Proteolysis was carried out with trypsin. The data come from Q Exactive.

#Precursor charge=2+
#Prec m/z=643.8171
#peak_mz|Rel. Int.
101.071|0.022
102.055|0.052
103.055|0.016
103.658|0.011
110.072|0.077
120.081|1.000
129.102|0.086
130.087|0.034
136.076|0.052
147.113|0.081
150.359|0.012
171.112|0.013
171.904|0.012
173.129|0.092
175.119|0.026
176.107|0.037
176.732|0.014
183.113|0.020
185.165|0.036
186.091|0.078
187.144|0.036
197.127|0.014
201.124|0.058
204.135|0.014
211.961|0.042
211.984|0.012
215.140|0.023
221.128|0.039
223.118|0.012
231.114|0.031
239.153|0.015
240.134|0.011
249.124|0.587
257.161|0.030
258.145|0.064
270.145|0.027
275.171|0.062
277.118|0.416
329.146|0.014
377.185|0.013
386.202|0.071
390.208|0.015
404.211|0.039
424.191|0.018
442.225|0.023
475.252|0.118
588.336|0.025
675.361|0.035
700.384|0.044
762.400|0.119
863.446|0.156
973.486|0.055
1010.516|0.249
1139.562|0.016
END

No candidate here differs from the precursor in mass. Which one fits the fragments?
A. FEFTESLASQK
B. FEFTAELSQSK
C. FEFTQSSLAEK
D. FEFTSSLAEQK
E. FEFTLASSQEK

D

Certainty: 0.99
Peak annotations: immonium Q at 101.071 | immonium E at 102.055 | immonium F at 120.081 | y1-H2O+ at 129.102 | y1-NH3+ at 130.087 | y1+ at 147.113 | int SL-CO at 173.129 | int SL-H2O at 183.113 | int SL at 201.124 | a2+ at 249.124 | y2-H2O+ at 257.161 | y2-NH3+ at 258.145 | y2+ at 275.171 | b2+ at 277.118 | int AEQ at 329.146 | y3-H2O+ at 386.202 | y3+ at 404.211 | b3+ at 424.191 | y4+ at 475.252 | y5+ at 588.336 | y6+ at 675.361 | y7+ at 762.400 | y8+ at 863.446 | y9+ at 1010.516 | y10+ at 1139.562